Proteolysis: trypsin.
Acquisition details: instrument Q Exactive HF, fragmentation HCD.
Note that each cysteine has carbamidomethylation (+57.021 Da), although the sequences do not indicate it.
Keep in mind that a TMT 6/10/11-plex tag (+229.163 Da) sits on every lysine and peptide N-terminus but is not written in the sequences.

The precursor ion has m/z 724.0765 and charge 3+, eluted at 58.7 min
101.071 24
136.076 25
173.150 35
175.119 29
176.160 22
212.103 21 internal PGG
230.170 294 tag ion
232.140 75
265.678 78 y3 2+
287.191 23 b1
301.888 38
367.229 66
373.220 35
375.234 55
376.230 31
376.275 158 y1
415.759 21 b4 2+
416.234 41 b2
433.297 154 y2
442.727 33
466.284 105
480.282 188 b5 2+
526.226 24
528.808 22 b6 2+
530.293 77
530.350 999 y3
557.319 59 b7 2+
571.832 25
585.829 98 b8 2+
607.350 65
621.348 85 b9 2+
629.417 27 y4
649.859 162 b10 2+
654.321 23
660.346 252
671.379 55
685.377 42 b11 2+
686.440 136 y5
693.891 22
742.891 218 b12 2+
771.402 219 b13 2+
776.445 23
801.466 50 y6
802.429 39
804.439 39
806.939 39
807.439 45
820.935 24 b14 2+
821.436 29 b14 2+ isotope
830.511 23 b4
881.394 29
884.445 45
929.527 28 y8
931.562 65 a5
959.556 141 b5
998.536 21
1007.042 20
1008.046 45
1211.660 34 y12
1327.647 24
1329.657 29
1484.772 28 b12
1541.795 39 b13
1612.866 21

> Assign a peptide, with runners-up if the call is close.
GEKGEPGGAGADGVPGK, near certain